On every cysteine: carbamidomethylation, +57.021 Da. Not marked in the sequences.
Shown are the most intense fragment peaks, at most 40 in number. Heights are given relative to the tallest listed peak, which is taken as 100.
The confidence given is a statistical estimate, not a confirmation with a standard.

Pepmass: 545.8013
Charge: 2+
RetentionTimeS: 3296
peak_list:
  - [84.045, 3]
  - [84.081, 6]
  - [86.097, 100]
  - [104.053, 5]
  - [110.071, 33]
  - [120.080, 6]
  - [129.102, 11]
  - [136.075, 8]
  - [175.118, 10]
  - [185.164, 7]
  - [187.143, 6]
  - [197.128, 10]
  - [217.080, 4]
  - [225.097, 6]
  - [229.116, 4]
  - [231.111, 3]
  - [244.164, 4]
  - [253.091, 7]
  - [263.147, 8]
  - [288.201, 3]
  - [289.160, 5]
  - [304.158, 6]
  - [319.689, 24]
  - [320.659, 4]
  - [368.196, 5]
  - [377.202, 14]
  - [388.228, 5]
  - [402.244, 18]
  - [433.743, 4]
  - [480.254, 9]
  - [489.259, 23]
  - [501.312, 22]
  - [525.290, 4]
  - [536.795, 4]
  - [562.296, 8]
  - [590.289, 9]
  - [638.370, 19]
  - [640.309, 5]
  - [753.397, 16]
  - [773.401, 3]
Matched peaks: {"a_1": 84.045, "imm. L/I": 86.097, "imm. H": 110.071, "a_2": 197.128, "int. DH-28": 225.097, "int. ID": 229.116, "int. DH": 253.091, "y_2": 288.201, "y_5^2": 319.689, "y_6-18^2": 368.196, "y_6^2": 377.202, "y_3": 402.244, "y_7^2": 433.743, "b_8^2": 480.254, "y_4": 501.312, "precursor-18^2": 536.795, "a_5": 562.296, "b_5": 590.289, "y_5": 638.370, "y_6": 753.397}
Suggested sequence: [-17.0265]-QLIDHVNRL
Confidence in the match: high, 99%
Elemental formula: C48H79N15O14; Calculated monoisotopic mass: 1089.5931 Da; Precursor error: -4.6 ppm; Intensity explained: 71%; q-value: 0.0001; Species: Nitrospira moscoviensis; Order not shown by the fragments: Q1-L2

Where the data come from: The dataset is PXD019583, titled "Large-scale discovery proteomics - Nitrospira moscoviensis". The sample was sourced from Nitrospira moscoviensis. Sample conditions: run type: fraction series; strain: M-1; genome: NZ_CP011801.1; material: cells; medium: NOB mineral salts medium with nitrite; setting: membrane bioreactor, steady state; extract: soluble protein fraction, high pH reversed-phase fractionated; fraction: high pH fraction 4. Digestion of the proteins employed trypsin. MS used: Q Exactive.